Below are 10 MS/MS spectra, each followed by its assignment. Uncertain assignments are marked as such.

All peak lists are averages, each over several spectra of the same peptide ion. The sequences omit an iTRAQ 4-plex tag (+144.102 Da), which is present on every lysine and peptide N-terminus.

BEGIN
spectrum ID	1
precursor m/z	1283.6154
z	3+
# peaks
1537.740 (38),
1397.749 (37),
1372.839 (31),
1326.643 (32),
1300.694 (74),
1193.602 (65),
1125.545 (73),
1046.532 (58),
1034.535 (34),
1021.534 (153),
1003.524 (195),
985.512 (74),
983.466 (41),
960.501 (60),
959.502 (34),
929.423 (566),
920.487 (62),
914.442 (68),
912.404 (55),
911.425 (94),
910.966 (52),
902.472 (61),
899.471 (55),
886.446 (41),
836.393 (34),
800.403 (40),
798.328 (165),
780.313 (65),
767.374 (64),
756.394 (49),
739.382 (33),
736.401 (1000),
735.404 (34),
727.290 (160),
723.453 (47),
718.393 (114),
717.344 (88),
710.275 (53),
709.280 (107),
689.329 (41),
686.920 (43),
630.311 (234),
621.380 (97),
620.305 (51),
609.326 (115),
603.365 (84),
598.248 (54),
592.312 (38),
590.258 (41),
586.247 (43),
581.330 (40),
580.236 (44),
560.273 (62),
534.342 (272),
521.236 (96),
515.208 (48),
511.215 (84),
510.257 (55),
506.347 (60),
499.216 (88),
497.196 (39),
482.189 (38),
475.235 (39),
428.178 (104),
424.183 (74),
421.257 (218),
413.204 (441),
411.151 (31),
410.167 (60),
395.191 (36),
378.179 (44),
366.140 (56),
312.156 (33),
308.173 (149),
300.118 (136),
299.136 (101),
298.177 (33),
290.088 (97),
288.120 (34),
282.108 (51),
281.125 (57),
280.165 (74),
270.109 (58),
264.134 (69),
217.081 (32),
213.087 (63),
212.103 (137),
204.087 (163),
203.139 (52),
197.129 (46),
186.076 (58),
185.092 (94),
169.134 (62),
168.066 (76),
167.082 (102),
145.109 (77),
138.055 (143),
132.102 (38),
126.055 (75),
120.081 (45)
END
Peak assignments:
* 132.102 = y_1
* 203.139 = y_2
* 630.311 = y_6
* 717.344 = y_7
* 929.423 = y_9
* 1125.545 = y_11
* 1537.740 = y_15
* 308.173 = b_1
* 421.257 = b_2
* 534.342 = b_3
* 621.380 = b_4
* 736.401 = b_5
* 920.487 = b_7
* 1021.534 = b_8
* 912.404 = y_9-17
* 603.365 = b_4-18
* 718.393 = b_5-18
* 902.472 = b_7-18
* 1003.524 = b_8-18
* 1300.694 = b_11-98
* 1397.749 = b_12-98
* 506.347 = a_3
* 167.082 = int. PS-18
* 169.134 = int. PV-28
* 185.092 = int. PS
* 197.129 = int. PV
* 212.103 = int. PN
* 213.087 = int. DP
* 217.081 = int. SE
* 270.109 = int. PGD
* 280.165 = int. PSL-18
* 281.125 = int. SPN-18
* 282.108 = int. SDP-18
* 288.120 = int. SEA
* 298.177 = int. PSL
* 299.136 = int. SPN
* 300.118 = int. SDP
* 312.156 = int. DPV
* 413.204 = int. LSDP
* 424.183 = int. PGPGD
* 428.178 = int. PNSE
* 499.216 = int. PNSEA
* 510.257 = int. PSLDP
* 511.215 = int. PDSPN
* 521.236 = int. PPGPGD
* 598.248 = int. PDSPNS
* 609.326 = int. PSLDPV
* 120.081 = F immonium
* 145.109 = intact tag
Top candidate: YLLSDPSTPLS(ph)PPGPGDVFFPSLDPVPDSPNSEAI - very likely; YLLSDPSTPLSPPGPGDVFFPS(ph)LDPVPDSPNSEAI - long shot
Too few site-determining ions to place the modification firmly.
Theoretical neutral mass: 3847.8243 Da; Bonds covered: 14 of 34

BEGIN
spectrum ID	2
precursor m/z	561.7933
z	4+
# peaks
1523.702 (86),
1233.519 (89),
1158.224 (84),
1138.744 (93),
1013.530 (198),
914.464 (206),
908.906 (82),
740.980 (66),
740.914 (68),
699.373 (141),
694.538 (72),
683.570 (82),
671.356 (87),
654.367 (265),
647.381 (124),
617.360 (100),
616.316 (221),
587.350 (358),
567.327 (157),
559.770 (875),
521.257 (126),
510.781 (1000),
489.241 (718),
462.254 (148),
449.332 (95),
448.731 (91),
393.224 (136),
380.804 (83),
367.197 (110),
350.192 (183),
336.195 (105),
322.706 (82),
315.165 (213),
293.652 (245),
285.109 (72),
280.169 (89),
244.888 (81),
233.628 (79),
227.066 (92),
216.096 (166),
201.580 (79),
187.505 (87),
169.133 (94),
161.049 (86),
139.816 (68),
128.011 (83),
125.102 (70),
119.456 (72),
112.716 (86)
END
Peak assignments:
* 654.367 = y_4
* 559.770 = y_8(2+)
* 616.316 = y_9(2+)
* 489.241 = b_3
* 699.373 = b_5
* 914.464 = b_7
* 1013.530 = b_8
* 462.254 = y_7-98(2+)
* 510.781 = y_8-98(2+)
* 567.327 = y_9-98(2+)
* 216.096 = int. SQ
* 315.165 = int. SQV
Top candidate: SEQPLSQVLPSLS(ph)PEHK - likely; SEQPLSQVLPS(ph)LSPEHK - long shot
Too few site-determining ions to place the modification firmly.

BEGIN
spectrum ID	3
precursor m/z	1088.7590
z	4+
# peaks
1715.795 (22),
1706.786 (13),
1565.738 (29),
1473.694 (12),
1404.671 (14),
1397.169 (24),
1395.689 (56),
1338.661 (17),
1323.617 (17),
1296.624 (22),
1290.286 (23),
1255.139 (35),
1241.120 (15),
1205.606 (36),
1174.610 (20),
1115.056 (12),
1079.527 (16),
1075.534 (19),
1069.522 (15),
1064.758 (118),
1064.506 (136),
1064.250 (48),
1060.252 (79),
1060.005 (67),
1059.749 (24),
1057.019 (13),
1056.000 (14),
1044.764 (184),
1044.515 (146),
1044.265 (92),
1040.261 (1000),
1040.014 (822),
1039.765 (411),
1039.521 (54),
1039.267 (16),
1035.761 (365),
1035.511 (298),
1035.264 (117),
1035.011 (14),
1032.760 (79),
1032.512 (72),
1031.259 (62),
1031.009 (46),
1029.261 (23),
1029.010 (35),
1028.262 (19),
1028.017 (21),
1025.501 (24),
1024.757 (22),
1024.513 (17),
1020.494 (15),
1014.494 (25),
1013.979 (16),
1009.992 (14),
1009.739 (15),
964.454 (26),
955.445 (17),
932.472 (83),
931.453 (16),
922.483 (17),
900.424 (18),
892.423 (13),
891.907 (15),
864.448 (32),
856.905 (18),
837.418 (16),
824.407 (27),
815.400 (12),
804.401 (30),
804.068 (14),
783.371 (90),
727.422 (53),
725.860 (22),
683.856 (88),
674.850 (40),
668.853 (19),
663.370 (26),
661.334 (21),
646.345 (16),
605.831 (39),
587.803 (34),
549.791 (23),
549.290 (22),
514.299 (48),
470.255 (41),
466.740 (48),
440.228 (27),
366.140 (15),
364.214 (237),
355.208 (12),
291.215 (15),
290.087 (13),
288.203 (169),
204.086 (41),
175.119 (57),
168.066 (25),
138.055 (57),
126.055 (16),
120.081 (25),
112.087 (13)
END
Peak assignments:
* 175.119 = y_1
* 288.203 = y_2
* 514.299 = y_4
* 727.422 = y_6
* 364.214 = y_6(2+)
* 470.255 = y_8(2+)
* 549.290 = y_10(2+)
* 605.831 = y_11(2+)
* 663.370 = b_5
* 932.472 = b_8
* 466.740 = b_8(2+)
* 587.803 = b_10(2+)
* 661.334 = b_11(2+)
* 725.860 = b_12(2+)
* 1565.738 = b_13
* 783.371 = b_13(2+)
* 856.905 = b_14(2+)
* 900.424 = b_15(2+)
* 964.454 = b_16(2+)
* 1013.979 = b_17(2+)
* 1205.606 = b_20(2+)
* 804.068 = b_20(3+)
* 1255.139 = b_21(2+)
* 355.208 = y_6-18(2+)
* 922.483 = y_8-17
* 683.856 = y_13-98(2+)
* 646.345 = b_5-17
* 891.907 = b_15-17(2+)
* 955.445 = b_16-18(2+)
* 1395.689 = b_24-98(2+)
* 440.228 = int. GRPE
* 112.087 = R-17 immonium
* 120.081 = F immonium
* 549.791 = y_10(2+) iso1
* 804.401 = b_20(3+) iso1
* 892.423 = b_15-17(2+) iso1
* 1014.494 = b_17(2+) iso1
Top candidate: SGFARPGDLEFEDFSQVINRVPS(ph)DSS(ph)LGTPDGRPELR - toss-up; SGFARPGDLEFEDFSQVINRVPS(ph)DS(ph)SLGTPDGRPELR - long shot; SGFARPGDLEFEDFSQVINRVPS(ph)DSSLGT(ph)PDGRPELR - long shot
Too few site-determining ions to place the modification firmly.

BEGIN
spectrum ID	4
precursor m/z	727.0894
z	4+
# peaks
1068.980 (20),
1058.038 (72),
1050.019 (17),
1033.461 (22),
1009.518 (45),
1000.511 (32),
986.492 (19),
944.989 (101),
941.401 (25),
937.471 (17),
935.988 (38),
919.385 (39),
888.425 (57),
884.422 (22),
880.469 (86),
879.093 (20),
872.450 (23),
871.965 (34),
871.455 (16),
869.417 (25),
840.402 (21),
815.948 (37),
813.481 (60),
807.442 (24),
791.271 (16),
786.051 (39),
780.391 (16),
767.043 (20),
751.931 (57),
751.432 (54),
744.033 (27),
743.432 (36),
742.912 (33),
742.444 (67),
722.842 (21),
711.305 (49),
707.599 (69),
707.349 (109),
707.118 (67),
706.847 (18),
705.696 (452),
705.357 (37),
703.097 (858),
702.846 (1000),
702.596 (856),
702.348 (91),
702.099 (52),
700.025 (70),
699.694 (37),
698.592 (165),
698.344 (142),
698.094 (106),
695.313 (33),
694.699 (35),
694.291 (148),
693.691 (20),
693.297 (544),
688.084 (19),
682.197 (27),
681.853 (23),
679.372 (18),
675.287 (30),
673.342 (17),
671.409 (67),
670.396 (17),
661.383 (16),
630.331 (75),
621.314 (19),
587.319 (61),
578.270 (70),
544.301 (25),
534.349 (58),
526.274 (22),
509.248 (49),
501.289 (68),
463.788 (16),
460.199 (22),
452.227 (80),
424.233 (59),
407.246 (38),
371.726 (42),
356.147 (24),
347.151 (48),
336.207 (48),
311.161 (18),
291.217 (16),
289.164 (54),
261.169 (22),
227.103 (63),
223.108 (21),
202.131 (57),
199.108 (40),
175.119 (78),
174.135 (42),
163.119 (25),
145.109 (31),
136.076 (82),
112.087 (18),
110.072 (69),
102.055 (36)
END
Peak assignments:
* 175.119 = y_1
* 534.349 = y_3
* 671.409 = y_4
* 336.207 = y_4(2+)
* 742.444 = y_5
* 371.726 = y_5(2+)
* 813.481 = y_6
* 407.246 = y_6(2+)
* 463.788 = y_7(2+)
* 751.432 = y_11(2+)
* 501.289 = y_11(3+)
* 815.948 = y_12(2+)
* 544.301 = y_12(3+)
* 880.469 = y_13(2+)
* 587.319 = y_13(3+)
* 944.989 = y_14(2+)
* 630.331 = y_14(3+)
* 1009.518 = y_15(2+)
* 673.342 = y_15(3+)
* 1058.038 = y_16(2+)
* 705.696 = y_16(3+)
* 744.033 = y_17(3+)
* 202.131 = b_1
* 289.164 = b_2
* 452.227 = b_3
* 509.248 = b_4
* 791.271 = b_6
* 661.383 = y_10-17(2+)
* 742.912 = y_11-17(2+)
* 807.442 = y_12-17(2+)
* 871.455 = y_13-18(2+)
* 871.965 = y_13-17(2+)
* 935.988 = y_14-18(2+)
* 1000.511 = y_15-18(2+)
* 578.270 = b_5-98
* 693.297 = b_6-98
* 919.385 = b_8-98
* 941.401 = b_15-98(2+)
* 1033.461 = b_17-98(2+)
* 1068.980 = b_18-98(2+)
* 174.135 = a_1
* 261.169 = a_2
* 424.233 = a_3
* 702.596 = precursor-98(4+)
* 722.842 = precursor-17(4+)
* 199.108 = int. PE-28
* 227.103 = int. PE
* 356.147 = int. PEE
* 102.055 = E immonium
* 110.072 = H immonium
* 112.087 = R-17 immonium
* 136.076 = Y immonium
* 145.109 = intact tag
* 694.291 = b_6-98 iso1
* 702.846 = precursor-98(4+) iso1
* 703.097 = precursor-98(4+) iso2
* 751.931 = y_11(2+) iso1
Top candidate: GSYGS(ph)DPEEEEYRQQLAAHSKR - near certain
Theoretical neutral mass: 2904.3283 Da; Bonds covered: 17 of 21

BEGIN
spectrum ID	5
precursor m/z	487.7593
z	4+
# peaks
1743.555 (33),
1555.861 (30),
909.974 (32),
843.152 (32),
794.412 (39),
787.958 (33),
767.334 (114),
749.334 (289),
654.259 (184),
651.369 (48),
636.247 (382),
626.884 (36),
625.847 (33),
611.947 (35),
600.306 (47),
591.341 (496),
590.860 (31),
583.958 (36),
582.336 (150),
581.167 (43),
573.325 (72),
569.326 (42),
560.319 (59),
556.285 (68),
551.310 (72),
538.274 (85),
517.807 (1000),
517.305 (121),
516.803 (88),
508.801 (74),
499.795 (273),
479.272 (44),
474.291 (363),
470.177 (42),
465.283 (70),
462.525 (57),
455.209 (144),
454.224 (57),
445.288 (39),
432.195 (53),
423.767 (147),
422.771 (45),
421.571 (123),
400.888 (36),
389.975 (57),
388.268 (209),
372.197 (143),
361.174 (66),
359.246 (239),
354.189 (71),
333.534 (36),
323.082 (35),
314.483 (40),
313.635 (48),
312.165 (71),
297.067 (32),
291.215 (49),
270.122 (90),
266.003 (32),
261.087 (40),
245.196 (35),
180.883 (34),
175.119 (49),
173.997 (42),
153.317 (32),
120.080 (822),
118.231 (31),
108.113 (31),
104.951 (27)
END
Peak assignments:
* 291.215 = y_1
* 388.268 = y_2
* 359.246 = y_4(2+)
* 423.767 = y_5(2+)
* 474.291 = y_6(2+)
* 517.807 = y_7(2+)
* 591.341 = y_8(2+)
* 470.177 = b_3
* 654.259 = b_5
* 465.283 = y_6-18(2+)
* 508.801 = y_7-18(2+)
* 582.336 = y_8-18(2+)
* 372.197 = b_3-98
* 556.285 = b_5-98
* 636.247 = b_5-18
* 749.334 = b_6-18
* 560.319 = int. TEGK
* 120.080 = F immonium
Top candidate: ASS(ph)PSLFSTEGKPK - likely; AS(ph)SPSLFSTEGKPK - long shot
Too few site-determining ions to place the modification firmly.

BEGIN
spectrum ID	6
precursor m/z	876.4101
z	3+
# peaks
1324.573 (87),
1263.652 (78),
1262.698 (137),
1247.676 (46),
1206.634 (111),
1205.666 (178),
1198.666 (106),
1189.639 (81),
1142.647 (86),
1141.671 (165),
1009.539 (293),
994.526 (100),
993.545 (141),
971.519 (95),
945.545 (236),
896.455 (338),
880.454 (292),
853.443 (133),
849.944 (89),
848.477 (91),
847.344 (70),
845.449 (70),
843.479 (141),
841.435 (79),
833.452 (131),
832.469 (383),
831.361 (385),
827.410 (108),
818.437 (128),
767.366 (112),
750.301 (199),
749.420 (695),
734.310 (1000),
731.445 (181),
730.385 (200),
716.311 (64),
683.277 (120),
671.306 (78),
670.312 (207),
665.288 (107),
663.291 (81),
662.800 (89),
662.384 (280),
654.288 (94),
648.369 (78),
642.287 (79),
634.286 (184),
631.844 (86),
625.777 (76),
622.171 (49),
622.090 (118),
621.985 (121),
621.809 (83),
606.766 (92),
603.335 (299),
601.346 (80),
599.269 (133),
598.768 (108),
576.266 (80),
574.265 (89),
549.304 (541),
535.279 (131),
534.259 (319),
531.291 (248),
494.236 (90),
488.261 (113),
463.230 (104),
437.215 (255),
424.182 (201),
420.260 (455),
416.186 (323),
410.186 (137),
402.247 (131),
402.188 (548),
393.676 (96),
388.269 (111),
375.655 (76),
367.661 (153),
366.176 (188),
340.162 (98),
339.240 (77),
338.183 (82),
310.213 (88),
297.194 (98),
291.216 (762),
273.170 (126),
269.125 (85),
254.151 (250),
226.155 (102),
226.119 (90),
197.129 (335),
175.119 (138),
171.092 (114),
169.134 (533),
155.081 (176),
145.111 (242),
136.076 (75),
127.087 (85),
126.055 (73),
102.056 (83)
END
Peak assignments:
* 291.216 = y_1
* 420.260 = y_2
* 549.304 = y_3
* 662.384 = y_4
* 749.420 = y_5
* 896.455 = y_6
* 1009.539 = y_7
* 1205.666 = y_9
* 603.335 = y_9(2+)
* 1262.698 = y_10
* 631.844 = y_10(2+)
* 849.944 = y_15(2+)
* 273.170 = b_1
* 665.288 = b_4
* 402.247 = y_2-18
* 531.291 = y_3-18
* 832.469 = y_6-64
* 945.545 = y_7-64
* 1141.671 = y_9-64
* 841.435 = y_15-17(2+)
* 734.310 = b_5-98
* 831.361 = b_6-98
* 127.087 = int. PG-28
* 155.081 = int. PG
* 169.134 = int. PV-28
* 197.129 = int. PV
* 226.119 = int. AGP
* 254.151 = int. GPV
* 269.125 = int. PGN
* 310.213 = int. PVI
* 340.162 = int. PGNA
* 366.176 = int. PPGN
* 437.215 = int. PPGNA
* 463.230 = int. PPPGN
* 494.236 = int. PPGNAG
* 102.056 = E immonium
* 145.111 = intact tag
Top candidate: QM(ox)NMS(ph)PPPGNAGPVIM(ox)SLEEK - very likely; QMNM(ox)S(ph)PPPGNAGPVIM(ox)SLEEK - long shot
Too few site-determining ions to place the modification firmly.
Theoretical neutral mass: 2626.2086 Da; Bonds covered: 12 of 20

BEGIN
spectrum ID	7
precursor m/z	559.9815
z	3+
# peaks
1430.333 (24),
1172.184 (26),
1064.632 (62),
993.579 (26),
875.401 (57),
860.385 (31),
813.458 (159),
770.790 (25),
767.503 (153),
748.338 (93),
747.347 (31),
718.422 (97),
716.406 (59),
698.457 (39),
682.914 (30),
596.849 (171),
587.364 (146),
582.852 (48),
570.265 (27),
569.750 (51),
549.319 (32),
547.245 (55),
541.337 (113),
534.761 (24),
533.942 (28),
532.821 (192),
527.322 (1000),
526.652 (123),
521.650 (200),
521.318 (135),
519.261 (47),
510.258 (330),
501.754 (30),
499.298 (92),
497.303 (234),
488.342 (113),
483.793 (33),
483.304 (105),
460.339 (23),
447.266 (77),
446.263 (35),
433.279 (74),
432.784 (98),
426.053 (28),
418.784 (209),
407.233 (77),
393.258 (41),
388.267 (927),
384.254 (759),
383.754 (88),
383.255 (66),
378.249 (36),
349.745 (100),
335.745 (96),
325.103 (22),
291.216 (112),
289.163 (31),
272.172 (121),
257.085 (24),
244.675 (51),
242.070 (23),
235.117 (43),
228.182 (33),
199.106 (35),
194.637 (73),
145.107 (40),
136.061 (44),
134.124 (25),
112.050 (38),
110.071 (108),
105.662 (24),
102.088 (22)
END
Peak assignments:
* 291.216 = y_1
* 388.267 = y_2
* 194.637 = y_2(2+)
* 587.364 = y_4
* 716.406 = y_5
* 813.458 = y_6
* 407.233 = y_6(2+)
* 488.342 = b_2
* 244.675 = b_2(2+)
* 349.745 = b_4(2+)
* 499.298 = y_3-17
* 682.914 = y_10-98(2+)
* 767.503 = b_5-98
* 384.254 = b_5-98(2+)
* 432.784 = b_6-98(2+)
* 497.303 = b_7-98(2+)
* 1064.632 = b_8-98
* 532.821 = b_8-98(2+)
* 596.849 = b_9-98(2+)
* 527.322 = precursor-98(3+)
* 145.107 = intact tag
* 433.279 = b_6-98(2+) iso1
Top candidate: AKPLS(ph)PEAQPK - near certain
Theoretical neutral mass: 1676.9228 Da; Bonds covered: 7 of 10

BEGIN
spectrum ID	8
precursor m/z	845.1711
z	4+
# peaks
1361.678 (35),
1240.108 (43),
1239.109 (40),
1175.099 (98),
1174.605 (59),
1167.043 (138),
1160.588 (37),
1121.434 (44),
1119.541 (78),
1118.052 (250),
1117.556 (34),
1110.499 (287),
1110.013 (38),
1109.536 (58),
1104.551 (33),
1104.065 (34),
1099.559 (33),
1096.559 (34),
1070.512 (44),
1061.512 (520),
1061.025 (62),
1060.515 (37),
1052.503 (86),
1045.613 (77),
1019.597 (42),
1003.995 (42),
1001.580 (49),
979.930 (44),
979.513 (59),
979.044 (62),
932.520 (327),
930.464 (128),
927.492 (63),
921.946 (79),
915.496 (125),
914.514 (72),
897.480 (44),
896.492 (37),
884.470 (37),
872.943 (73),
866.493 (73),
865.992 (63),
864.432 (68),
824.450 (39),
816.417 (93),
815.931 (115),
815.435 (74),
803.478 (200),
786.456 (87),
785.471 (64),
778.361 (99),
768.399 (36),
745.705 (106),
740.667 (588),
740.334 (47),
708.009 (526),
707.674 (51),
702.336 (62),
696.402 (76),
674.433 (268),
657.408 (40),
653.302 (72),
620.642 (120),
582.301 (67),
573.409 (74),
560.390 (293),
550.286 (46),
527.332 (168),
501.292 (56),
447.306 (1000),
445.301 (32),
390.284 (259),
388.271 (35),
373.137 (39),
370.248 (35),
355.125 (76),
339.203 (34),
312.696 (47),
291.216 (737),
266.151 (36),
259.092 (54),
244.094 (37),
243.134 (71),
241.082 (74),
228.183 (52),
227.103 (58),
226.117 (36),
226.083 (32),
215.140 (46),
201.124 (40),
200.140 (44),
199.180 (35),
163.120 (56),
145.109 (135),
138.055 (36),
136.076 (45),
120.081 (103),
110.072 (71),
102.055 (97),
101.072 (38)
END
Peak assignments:
* 291.216 = y_1
* 390.284 = y_2
* 447.306 = y_3
* 560.390 = y_4
* 674.433 = y_5
* 803.478 = y_6
* 932.520 = y_7
* 1045.613 = y_8
* 768.399 = y_12(2+)
* 573.409 = b_2
* 1099.559 = b_6
* 550.286 = b_6(2+)
* 864.432 = b_11(2+)
* 921.946 = b_12(2+)
* 653.302 = b_13(3+)
* 702.336 = b_14(3+)
* 1110.499 = b_15(2+)
* 740.667 = b_15(3+)
* 1167.043 = b_16(2+)
* 778.361 = b_16(3+)
* 657.408 = y_5-17
* 785.471 = y_6-18
* 786.456 = y_6-17
* 914.514 = y_7-18
* 915.496 = y_7-17
* 370.248 = b_4-98(2+)
* 1001.580 = b_6-98
* 501.292 = b_6-98(2+)
* 815.435 = b_11-98(2+)
* 872.943 = b_12-98(2+)
* 930.464 = b_13-98(2+)
* 1003.995 = b_14-98(2+)
* 1061.512 = b_15-98(2+)
* 1118.052 = b_16-98(2+)
* 1174.605 = b_17-98(2+)
* 1239.109 = b_18-98(2+)
* 215.140 = int. LE-28
* 226.083 = int. EN-18
* 241.082 = int. EE-18
* 243.134 = int. LE
* 244.094 = int. EN
* 259.092 = int. EE
* 355.125 = int. EEN-18
* 373.137 = int. EEN
* 102.055 = E immonium
* 120.081 = F immonium
* 145.109 = intact tag
* 815.931 = b_11-98(2+) iso1
* 1175.099 = b_17-98(2+) iso1
Top candidate: KRPS(ph)FDDRLEDDDFDLIEENLGVK - near certain
Theoretical neutral mass: 3376.6554 Da; Bonds covered: 15 of 23

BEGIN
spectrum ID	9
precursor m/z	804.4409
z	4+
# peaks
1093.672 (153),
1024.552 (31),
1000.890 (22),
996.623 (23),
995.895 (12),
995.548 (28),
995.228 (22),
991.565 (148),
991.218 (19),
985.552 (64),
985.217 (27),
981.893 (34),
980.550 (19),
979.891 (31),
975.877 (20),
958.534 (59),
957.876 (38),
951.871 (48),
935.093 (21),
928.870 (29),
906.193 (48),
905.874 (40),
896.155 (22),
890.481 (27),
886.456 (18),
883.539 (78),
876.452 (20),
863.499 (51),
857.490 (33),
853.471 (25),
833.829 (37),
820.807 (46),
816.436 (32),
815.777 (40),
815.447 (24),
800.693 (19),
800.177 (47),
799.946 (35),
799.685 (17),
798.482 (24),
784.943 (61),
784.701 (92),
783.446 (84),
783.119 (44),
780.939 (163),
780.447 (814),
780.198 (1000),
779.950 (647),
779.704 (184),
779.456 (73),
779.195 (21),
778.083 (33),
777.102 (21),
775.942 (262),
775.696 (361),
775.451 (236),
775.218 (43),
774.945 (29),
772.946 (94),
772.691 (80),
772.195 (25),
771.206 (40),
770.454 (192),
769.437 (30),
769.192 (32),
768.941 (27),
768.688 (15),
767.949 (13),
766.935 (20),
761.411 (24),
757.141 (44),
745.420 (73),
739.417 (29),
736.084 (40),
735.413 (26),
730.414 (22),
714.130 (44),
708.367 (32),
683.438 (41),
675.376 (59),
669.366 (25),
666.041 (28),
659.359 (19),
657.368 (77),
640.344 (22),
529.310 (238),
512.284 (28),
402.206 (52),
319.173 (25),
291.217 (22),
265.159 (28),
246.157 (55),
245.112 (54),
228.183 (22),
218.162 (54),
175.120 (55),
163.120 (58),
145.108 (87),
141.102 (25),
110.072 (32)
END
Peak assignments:
* 175.120 = y_1
* 319.173 = y_3
* 529.310 = y_5
* 265.159 = y_5(2+)
* 657.368 = y_6
* 770.454 = y_7
* 883.539 = y_8
* 996.623 = y_9
* 1093.672 = y_10
* 683.438 = y_11(2+)
* 798.482 = y_13(2+)
* 714.130 = y_15(3+)
* 757.141 = y_16(3+)
* 833.829 = y_18(3+)
* 905.874 = y_20(3+)
* 246.157 = b_1
* 778.083 = b_15(3+)
* 815.777 = b_16(3+)
* 853.471 = b_17(3+)
* 896.155 = b_18(3+)
* 985.217 = b_21(3+)
* 512.284 = y_5-17
* 640.344 = y_6-17
* 402.206 = b_3-98
* 761.411 = b_10-98(2+)
* 876.452 = b_12-98(2+)
* 218.162 = a_1
* 779.950 = precursor-98(4+)
* 799.946 = precursor-18(4+)
* 145.108 = intact tag
* 780.198 = precursor-98(4+) iso1
* 780.447 = precursor-98(4+) iso2
* 906.193 = y_20(3+) iso1
* 985.552 = b_21(3+) iso1
Top candidate: TS(ph)SSETEEKKTEKPLILQPLGSR - long shot; TSS(ph)SETEEKKTEKPLILQPLGSR - long shot; TSSS(ph)ETEEKKTEKPLILQPLGSR - long shot; TSSSET(ph)EEKKTEKPLILQPLGSR - long shot
Too few site-determining ions to place the modification firmly.

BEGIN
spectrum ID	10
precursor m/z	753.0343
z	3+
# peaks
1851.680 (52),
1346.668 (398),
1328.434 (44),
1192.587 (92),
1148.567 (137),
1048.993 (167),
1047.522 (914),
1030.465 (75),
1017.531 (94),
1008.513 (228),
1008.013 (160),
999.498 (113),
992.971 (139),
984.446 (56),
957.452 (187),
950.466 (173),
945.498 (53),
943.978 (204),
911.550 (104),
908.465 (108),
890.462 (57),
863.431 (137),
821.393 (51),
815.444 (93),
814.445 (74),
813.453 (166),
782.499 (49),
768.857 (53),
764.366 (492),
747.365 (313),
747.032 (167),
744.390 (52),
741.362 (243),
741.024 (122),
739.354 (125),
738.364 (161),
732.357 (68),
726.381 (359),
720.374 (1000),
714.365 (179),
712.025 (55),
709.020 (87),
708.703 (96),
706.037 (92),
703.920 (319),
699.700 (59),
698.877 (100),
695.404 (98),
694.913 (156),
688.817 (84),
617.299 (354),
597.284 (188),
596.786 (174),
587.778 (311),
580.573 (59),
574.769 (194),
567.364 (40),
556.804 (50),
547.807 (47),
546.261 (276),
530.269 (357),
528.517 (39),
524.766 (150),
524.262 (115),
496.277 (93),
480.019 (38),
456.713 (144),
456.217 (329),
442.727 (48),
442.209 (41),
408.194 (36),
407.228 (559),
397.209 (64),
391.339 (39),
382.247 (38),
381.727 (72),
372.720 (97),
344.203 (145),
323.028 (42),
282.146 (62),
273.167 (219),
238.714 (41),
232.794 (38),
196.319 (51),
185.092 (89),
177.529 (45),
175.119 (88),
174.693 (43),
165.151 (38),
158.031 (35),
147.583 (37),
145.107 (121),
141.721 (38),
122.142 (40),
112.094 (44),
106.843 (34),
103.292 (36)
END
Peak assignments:
* 175.119 = y_1
* 530.269 = y_5
* 617.299 = y_6
* 764.366 = y_7
* 863.431 = y_8
* 950.466 = y_9
* 1047.522 = y_10
* 524.262 = y_10(2+)
* 1148.567 = y_11
* 1346.668 = y_13
* 957.452 = y_17(2+)
* 992.971 = y_18(2+)
* 273.167 = b_1
* 344.203 = b_2
* 372.720 = b_5(2+)
* 456.217 = b_6(2+)
* 747.365 = b_12(2+)
* 908.465 = y_17-98(2+)
* 943.978 = y_18-98(2+)
* 984.446 = y_18-17(2+)
* 813.453 = b_6-98
* 407.228 = b_6-98(2+)
* 546.261 = b_8-18(2+)
* 556.804 = b_9-98(2+)
* 596.786 = b_9-18(2+)
* 597.284 = b_9-17(2+)
* 688.817 = b_11-18(2+)
* 738.364 = b_12-18(2+)
* 720.374 = precursor-98(3+)
* 747.032 = precursor-18(3+)
* 185.092 = int. PS
* 397.209 = int. PTTP
* 145.107 = intact tag
* 456.713 = b_6(2+) iso1
* 524.766 = y_10(2+) iso1
* 814.445 = b_6-98 iso1
Top candidate: QAPFRS(ph)PTTPSVFSPSGNR - near certain
Theoretical neutral mass: 2256.0810 Da; Bonds covered: 12 of 18

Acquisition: The sample comes from Mus musculus. Dissociation method: HCD.